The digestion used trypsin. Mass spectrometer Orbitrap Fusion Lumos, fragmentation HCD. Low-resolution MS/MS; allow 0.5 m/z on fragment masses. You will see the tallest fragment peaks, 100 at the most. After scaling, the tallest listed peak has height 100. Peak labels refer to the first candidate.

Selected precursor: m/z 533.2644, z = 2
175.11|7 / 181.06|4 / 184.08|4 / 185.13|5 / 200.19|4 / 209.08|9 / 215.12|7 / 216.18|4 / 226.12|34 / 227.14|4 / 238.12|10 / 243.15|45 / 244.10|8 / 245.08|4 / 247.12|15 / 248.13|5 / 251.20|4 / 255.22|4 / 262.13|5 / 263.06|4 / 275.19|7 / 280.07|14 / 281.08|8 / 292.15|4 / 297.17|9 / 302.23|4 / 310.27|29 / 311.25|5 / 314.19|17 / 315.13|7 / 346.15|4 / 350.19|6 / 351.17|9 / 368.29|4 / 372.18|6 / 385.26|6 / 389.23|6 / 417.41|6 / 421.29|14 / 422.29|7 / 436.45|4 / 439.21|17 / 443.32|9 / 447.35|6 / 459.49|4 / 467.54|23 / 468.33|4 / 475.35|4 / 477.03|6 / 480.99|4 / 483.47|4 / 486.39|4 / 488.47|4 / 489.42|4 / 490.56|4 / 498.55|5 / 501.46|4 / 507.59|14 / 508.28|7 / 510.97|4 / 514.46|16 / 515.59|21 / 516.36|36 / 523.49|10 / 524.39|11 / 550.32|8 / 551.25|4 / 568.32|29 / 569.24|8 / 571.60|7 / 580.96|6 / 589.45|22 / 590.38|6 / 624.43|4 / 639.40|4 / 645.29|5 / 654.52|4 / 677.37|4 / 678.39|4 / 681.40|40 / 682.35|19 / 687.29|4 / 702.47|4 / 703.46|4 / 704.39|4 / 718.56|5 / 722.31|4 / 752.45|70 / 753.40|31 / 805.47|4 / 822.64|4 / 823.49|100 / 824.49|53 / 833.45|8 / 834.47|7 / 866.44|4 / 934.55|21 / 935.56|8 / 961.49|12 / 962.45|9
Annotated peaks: 310.27: y(2) +YK; 439.21: y(3) +E; 568.32: y(4) +E; 681.40: y(5) +L; 752.45: y(6) +A; 823.49: y(7) +A; 243.15: b(2) +NQ; 314.19: b(3) +A; 385.26: b(4) +A; 421.29: y(3)-18; 550.32: y(4)-18; 805.47: y(7)-18; 226.12: b(2)-17; 297.17: b(3)-17; 215.12: a(2); 524.39: precursor-18^2; 569.24: y(4) 13C; 682.35: y(5) 13C; 753.40: y(6) 13C; 824.49: y(7) 13C
Shortlist:
1. NQAALEEYK (secure)
Calculated monoisotopic mass: 1064.5138 Da
Mass error: +0.4 ppm
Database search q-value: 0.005
Neutral mass: 1064.514 Da
Cleavage: one end was not made by the enzyme
Residues whose order the peaks leave open: N1-Q2, Y8-K9